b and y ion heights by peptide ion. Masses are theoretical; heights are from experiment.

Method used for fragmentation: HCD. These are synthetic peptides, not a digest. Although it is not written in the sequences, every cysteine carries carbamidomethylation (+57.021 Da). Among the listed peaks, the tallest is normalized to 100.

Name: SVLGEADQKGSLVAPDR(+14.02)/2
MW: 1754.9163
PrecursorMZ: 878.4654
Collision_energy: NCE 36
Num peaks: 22
187.108 32 b2
189.135 57 y1
300.192 7 b3
357.213 4 b4
401.214 31 y3
472.251 40 y4
478.780 11 y9++
571.320 19 y5
600.323 3 y11++
635.841 12 y12++
684.404 16 y6
728.873 17 y14++
771.436 20 y7
785.415 23 y15++
828.457 100 y8
956.552 40 y9
985.495 3 b10
1084.611 30 y10
1199.638 27 y11
1270.675 23 y12
1456.739 24 y14
1569.823 6 y15

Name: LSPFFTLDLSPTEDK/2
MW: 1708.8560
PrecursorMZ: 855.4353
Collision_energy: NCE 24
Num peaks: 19
201.123 2 b2
262.140 2 y2
445.245 2 b4
589.283 10 y5
592.313 5 b5
676.315 11 y6
693.361 3 b6
755.377 100 y13++
789.399 5 y7
798.893 7 y14++
806.445 2 b7
904.426 12 y8
921.472 3 b8
1017.510 8 y9
1034.556 1 b9
1118.558 13 y10
1265.626 10 y11
1412.694 2 y12
1509.747 3 y13

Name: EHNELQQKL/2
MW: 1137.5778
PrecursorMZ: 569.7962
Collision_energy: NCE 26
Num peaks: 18
132.102 4 y1
260.197 44 y2
267.109 80 b2
376.172 4 b6++
381.152 13 b3
388.255 19 y3
440.201 3 b7++
504.249 28 b8++
505.275 45 y8++
510.194 20 b4
516.314 22 y4
623.278 28 b5
629.398 24 y5
751.337 41 b6
758.441 21 y6
872.484 100 y7
879.396 51 b7
1007.490 4 b8

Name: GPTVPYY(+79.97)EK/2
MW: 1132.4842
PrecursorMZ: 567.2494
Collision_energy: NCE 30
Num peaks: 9
155.081 7 b2
256.129 22 b3
355.198 4 b4
390.154 9 y5++
519.185 8 y3
682.248 6 y4
779.301 100 y5
878.370 9 y6
979.417 5 y7

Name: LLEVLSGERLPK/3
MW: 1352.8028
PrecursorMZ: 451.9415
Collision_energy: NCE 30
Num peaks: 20
147.113 8 y1
227.175 29 b2
244.166 22 y2
350.211 2 y6++
356.218 6 b3
393.727 20 y7++
450.269 42 y8++
455.286 3 b4
499.803 30 y9++
513.351 8 y4
555.830 18 b10++
564.325 83 y10++
620.867 43 y11++
642.393 6 y5
699.415 35 y6
786.447 100 y7
899.531 58 y8
997.568 2 b9
998.599 12 y9
1127.642 2 y10

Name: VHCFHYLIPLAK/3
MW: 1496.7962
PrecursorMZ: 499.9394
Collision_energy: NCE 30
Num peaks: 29
147.113 36 y1
214.647 4 y4++
218.150 37 y2
237.135 44 b2
331.234 6 y3
341.150 34 b5++
397.165 9 b3
409.263 3 y7++
422.682 45 b6++
428.287 100 y4
477.792 15 y8++
479.224 44 b7++
535.766 39 b8++
541.371 27 y5
544.234 5 b4
551.326 5 y9++
584.292 11 b9++
631.342 59 y10++
640.834 3 b10++
654.455 31 y6
681.293 26 b5
699.871 35 y11++
817.518 28 y7
844.356 8 b6
954.577 5 y8
957.440 13 b7
1070.524 19 b8
1101.646 1 y9
1261.676 1 y10

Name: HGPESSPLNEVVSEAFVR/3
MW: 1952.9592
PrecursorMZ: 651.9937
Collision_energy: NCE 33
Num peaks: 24
175.119 11 y1
195.088 4 b2
274.187 4 y2
346.654 6 b7++
403.196 3 b8++
404.222 2 y7++
421.183 5 b4
421.256 7 y3
460.217 6 b9++
492.293 22 y4
508.215 3 b5
524.738 38 b10++
574.273 4 b11++
595.247 34 b6
621.336 16 y5
708.367 74 y6
805.384 35 b8
807.436 100 y7
906.504 23 y8
919.427 16 b9
1035.547 10 y9
1048.469 40 b10
1147.538 11 b11
1149.590 10 y10